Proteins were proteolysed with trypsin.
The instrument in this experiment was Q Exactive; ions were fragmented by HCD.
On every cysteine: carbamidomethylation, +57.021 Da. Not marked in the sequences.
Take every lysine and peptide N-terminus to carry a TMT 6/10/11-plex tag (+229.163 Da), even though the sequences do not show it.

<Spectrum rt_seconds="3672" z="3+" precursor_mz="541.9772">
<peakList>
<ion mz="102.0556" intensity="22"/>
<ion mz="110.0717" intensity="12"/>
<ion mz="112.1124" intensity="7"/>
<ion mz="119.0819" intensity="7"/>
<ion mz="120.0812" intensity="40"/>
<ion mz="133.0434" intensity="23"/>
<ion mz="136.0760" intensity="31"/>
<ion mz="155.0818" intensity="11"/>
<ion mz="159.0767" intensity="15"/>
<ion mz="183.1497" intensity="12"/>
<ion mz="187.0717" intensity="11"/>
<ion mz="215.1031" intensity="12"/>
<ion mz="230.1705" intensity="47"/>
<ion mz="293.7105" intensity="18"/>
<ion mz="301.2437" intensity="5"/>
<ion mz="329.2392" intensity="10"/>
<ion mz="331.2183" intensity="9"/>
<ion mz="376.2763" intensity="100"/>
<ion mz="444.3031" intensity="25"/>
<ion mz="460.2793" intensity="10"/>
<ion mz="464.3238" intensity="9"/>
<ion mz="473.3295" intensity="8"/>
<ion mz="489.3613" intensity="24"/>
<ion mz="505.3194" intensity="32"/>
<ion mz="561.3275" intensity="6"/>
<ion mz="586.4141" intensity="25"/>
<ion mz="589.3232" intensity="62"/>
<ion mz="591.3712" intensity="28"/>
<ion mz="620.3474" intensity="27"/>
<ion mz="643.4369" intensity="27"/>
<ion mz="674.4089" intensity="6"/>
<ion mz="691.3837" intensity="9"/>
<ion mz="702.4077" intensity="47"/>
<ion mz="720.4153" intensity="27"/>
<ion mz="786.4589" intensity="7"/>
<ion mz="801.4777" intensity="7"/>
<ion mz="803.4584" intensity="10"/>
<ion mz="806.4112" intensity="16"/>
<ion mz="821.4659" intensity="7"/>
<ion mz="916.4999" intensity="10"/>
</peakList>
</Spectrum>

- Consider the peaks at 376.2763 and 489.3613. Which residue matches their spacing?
  Peak-to-peak difference 113.0850; matches leucine or isoleucine (L/I), residue mass 113.0841.

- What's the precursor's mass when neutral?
  Taking the proton mass 1.00728 off the m/z and then multiplying by 3 gives 1622.910 Da.

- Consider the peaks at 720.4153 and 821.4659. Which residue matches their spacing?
  Spacing 101.0506 -> threonine (T), residue mass 101.0477.

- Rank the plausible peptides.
  #1 TLFETCGPIK	99%

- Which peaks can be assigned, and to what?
  Imm-E 102.0556; Imm-F 120.0812; Imm-C(cam) 133.0434; internal-GP 155.0818; cleaved tag 230.1705; y3++ 293.7105; b1+ 331.2183; y1+ 376.2763; b2+ 444.3031; y2+ 489.3613; y3+ 586.4141; b3+ 591.3712; y4+ 643.4369; b4-H2O+ 702.4077; b4+ 720.4153; b5+ 821.4659

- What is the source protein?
  Spliceosome associated factor 3, U4/U6 recycling protein (SART3, I3K6W8), residues 707 to 716.

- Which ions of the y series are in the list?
  y1, y2, y3 and y4.